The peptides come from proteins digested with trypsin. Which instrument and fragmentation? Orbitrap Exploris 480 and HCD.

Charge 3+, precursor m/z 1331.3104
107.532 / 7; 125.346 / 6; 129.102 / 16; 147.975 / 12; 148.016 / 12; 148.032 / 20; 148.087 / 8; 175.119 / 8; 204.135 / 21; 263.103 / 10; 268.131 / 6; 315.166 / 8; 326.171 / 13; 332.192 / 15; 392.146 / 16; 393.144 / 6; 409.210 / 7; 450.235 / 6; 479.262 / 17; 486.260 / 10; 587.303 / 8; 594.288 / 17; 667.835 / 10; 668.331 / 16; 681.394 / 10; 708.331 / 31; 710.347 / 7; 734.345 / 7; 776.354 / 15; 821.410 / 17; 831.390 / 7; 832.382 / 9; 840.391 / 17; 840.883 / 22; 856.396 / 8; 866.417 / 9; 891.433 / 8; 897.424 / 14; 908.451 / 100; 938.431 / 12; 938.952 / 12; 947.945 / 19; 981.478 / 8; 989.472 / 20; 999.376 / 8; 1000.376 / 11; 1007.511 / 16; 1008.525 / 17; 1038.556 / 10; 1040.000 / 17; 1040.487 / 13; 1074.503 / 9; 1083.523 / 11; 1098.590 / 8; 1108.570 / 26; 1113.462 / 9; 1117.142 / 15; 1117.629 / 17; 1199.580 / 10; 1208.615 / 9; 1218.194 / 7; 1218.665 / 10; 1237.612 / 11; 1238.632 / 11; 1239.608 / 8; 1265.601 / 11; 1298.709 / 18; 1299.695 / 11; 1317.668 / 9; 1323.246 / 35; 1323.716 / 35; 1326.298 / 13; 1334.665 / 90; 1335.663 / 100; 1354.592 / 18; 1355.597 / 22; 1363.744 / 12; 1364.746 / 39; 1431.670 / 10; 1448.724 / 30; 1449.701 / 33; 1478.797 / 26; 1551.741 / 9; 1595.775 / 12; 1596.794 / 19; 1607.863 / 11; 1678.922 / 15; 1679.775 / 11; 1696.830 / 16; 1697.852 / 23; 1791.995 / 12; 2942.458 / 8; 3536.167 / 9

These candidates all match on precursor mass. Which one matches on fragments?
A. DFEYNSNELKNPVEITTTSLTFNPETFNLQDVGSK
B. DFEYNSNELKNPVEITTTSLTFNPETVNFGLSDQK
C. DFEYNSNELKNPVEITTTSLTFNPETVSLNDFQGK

Best fit: C
b and y ion matches: 14 for A, 15 for B and 21 for C.

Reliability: 99%
Peak assignments:
- 204.135: y(2)
- 332.192: y(3)
- 479.262: y(4)
- 594.288: y(5)
- 708.331: y(6)
- 821.410: y(7)
- 908.451: y(8)
- 1007.511: y(9)
- 1108.570: y(10)
- 1237.612: y(11)
- 1334.665: y(12)
- 667.835: y(12)²⁺
- 1448.724: y(13)
- 1595.775: y(14)
- 1696.830: y(15)
- 263.103: b(2)
- 392.146: b(3)
- 999.376: b(8)
- 1354.592: b(11)
- 1679.775: b(14)
- 840.391: b(14)²⁺
- 129.102: y(1)-H2O
- 315.166: y(3)-NH3
- 891.433: y(8)-NH3
- 1431.670: y(13)-NH3
- 831.390: b(14)-H2O²⁺
- 938.431: b(16)-H2O²⁺
- 938.952: b(16)-NH3²⁺
- 989.472: b(17)-NH3²⁺
- 1040.000: b(18)-NH3²⁺
- 326.171: int PVE
- 668.331: y(12)²⁺ isotope
- 1335.663: y(12) isotope
- 1355.597: b(11) isotope